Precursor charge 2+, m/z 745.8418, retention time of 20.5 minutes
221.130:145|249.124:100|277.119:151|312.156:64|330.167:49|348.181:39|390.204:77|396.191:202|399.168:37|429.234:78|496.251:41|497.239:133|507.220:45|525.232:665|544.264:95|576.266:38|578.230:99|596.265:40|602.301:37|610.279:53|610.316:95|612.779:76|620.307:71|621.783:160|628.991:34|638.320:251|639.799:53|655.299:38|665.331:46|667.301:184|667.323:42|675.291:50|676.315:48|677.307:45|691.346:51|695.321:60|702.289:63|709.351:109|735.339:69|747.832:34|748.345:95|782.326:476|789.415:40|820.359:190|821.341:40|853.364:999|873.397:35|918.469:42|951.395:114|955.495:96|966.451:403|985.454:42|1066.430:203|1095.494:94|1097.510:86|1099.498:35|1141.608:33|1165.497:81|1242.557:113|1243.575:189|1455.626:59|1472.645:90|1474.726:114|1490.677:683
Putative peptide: TFFEIAN[+0.9840]GDFSGGK (99%)
Elemental formula: C68H95N15O23
Theoretical neutral mass: 1489.6725 Da
Precursor error: -2.3 ppm
Backbone bonds with an ion: 8 of 13
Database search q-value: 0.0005
From protein: MotA/TolQ/ExbB proton channel (Amuc_1238, B2URH8)
Position in protein: 159-172
Organism: Akkermansia muciniphila
Order not fixed by the main ion series: D9-K14
Fragment assignments: y_9+ = 853.364, parent+ = 1490.677, b_4+ = 525.232, y_8+ = 782.326, y_10+ = 966.451, b_5+ = 638.320, b_3+ = 396.191, y_7+ = 667.301, y_12++ = 621.783, int FE = 277.119, a_2+ = 221.130, a_4+ = 497.239, y_12+ = 1242.557, b_6+ = 709.351, b_2+ = 249.124, a_5+ = 610.316, y_11+ = 1095.494, y_12-H2O++ = 612.779, b_5-H2O+ = 620.307, y_13++ = 695.321, y_6+ = 610.279, b_6-H2O+ = 691.346, b_4-H2O+ = 507.220

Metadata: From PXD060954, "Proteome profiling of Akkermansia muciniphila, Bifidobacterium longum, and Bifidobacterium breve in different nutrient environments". Species of origin: Akkermansia muciniphila ATCC BAA-835. Sample details: strain: ATCC BAA-835; treatment: monoculture; medium: BHI base medium; material: cell pellet; time: 24 h. The digestion used trypsin. Acquisition was done on timsTOF Pro.